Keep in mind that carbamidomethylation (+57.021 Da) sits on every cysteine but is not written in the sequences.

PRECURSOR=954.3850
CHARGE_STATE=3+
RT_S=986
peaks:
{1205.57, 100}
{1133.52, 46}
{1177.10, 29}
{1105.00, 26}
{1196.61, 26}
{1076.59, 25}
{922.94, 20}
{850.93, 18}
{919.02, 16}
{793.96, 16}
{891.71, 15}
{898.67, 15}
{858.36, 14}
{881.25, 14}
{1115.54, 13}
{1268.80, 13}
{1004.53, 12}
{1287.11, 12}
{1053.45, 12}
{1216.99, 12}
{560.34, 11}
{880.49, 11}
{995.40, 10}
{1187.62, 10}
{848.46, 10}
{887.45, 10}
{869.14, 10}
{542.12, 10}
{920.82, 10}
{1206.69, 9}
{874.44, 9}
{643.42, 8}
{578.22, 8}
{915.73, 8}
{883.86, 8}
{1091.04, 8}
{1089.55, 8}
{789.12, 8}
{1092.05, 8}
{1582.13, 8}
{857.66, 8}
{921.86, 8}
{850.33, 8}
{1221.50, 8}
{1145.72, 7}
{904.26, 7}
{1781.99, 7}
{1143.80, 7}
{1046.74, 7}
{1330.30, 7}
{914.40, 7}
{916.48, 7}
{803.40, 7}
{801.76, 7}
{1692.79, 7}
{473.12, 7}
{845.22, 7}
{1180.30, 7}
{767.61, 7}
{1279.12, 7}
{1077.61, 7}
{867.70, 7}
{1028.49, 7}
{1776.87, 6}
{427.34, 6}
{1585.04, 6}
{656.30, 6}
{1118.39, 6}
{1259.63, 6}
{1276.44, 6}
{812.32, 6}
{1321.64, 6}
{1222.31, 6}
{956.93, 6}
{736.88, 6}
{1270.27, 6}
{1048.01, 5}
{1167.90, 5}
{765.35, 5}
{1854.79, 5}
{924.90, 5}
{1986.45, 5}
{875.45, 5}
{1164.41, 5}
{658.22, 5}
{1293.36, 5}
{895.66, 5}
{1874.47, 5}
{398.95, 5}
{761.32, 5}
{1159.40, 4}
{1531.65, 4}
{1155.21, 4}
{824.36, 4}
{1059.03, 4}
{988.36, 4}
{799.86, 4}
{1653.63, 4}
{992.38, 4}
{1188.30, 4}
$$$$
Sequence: GGSSYGSGGGSYGSGGGGGGHGSYGSGSSSGGYR
How sure: 0.99
Modifications: none; Chemical formula: C114H161N39O49; Precursor error: +0.9 ppm; Explained intensity: 43%; Bond coverage: 16 of 33; Protein match: Keratin, type II cytoskeletal 1 (KRT1, P04264); Residues: 555-588; Organism: Homo sapiens; Neutral mass: 2860.133 Da
Assigned peaks: 914.40: y10; 1164.41: y12; 1221.50: y13; 765.35: y17 2+; 793.96: y18 2+; 850.93: y20 2+; 922.94: y22 2+; 1004.53: y23 2+; 1048.01: y24 2+; 1076.59: y25 2+; 1105.00: y26 2+; 1133.52: y27 2+; 1177.10: y28 2+; 1287.11: y30 2+; 858.36: y30 3+; 887.45: y31 3+; 1118.39: b28 2+; 995.40: y23-H2O 2+; 578.22: b7-H2O; 883.86: b23-H2O 2+; 1196.61: b30-H2O 2+ or y29-H2O 2+; 1205.57: y29 2+ or b30 2+; 1222.31: y13 iso1

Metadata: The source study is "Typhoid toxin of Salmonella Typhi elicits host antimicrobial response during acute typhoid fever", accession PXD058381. The sample was taken from Homo sapiens. Sample details: material: blood plasma, immunodepleted of 14 abundant proteins. Digestion protease: trypsin. The peptide ions were fragmented by CID; the mass spectrometer was LTQ Orbitrap Elite. The fragment scans are low resolution (about ±0.5 m/z).